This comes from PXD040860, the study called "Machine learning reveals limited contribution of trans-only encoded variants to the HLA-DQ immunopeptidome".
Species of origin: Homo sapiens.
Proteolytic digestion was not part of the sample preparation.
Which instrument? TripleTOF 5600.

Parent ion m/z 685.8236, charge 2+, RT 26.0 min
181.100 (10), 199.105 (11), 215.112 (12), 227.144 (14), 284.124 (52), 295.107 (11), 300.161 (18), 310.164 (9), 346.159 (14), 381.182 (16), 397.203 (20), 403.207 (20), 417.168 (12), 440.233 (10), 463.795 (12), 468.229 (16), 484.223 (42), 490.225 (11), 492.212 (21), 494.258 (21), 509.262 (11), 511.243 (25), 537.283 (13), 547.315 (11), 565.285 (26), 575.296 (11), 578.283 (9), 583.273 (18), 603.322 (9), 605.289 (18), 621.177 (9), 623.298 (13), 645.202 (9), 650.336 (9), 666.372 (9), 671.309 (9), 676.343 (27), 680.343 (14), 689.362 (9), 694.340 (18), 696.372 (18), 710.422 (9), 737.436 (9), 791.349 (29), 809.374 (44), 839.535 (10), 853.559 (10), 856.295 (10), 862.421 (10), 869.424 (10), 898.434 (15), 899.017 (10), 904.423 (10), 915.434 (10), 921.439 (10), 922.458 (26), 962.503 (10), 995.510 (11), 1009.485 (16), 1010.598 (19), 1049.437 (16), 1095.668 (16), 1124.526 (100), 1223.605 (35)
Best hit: EPPGELADISDVE (99%)
Mods: none
Backbone bonds with an ion: 8 of 12
From protein: UV excision repair protein RAD23 homolog A (RAD23A, P54725)
Order not shown by the fragments: E1-G4, E5-L6
Interpreted peaks: b4 381.182, b6 623.298, b7 694.340, b8 809.374, b9 922.458, b10 1009.485, b11 1124.526, b12 1223.605, b5-H2O 492.212, b6-H2O 605.289, b7-H2O 676.343, b8-H2O 791.349, b9-H2O 904.423, a2 199.105, int PGE 284.124, int GEL 300.161, int PPGEL 494.258, int PGELAD 583.273